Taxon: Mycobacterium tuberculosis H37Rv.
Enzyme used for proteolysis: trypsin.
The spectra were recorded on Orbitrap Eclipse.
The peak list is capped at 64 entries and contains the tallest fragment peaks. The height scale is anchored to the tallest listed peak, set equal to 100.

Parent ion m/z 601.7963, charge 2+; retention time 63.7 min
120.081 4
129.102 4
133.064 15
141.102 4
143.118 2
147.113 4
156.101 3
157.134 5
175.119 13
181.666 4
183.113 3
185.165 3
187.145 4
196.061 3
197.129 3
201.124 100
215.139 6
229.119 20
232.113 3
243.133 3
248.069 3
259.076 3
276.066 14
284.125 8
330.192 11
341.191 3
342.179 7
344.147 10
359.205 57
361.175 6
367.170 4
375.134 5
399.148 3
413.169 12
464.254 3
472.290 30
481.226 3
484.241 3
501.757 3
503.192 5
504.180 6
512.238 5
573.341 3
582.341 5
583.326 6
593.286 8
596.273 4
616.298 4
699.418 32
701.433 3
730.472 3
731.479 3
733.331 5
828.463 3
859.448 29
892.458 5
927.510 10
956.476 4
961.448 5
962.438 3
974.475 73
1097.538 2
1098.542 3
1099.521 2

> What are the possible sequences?
DIDC[+57.0215]VQLPSR, high

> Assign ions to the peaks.
175.12 is y(1) +R, 359.21 is y(3) +PS, 472.29 is y(4) +L, 699.42 is y(6) +VQ, 859.45 is y(7) +C[+57.0215], 974.48 is y(8) +D, 229.12 is b(2) +DI, 344.15 is b(3) +D, 504.18 is b(4) +C[+57.0215], 341.19 is y(3)-H2O, 342.18 is y(3)-NH3, 582.34 is y(5)-H2O, 583.33 is y(5)-NH3, 201.12 is a(2), 593.29 is parent-NH3^2, 248.07 is internal DC[+57.0215]-CO, 276.07 is internal DC[+57.0215], 375.13 is internal DC[+57.0215]V, 503.19 is internal DC[+57.0215]VQ

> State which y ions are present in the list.
y1, y3, y4, y6, y7 and y8.

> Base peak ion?
m/z 201.124 is labelled a(2), which refers to the first 2 residues (DI), charge 1+, minus CO.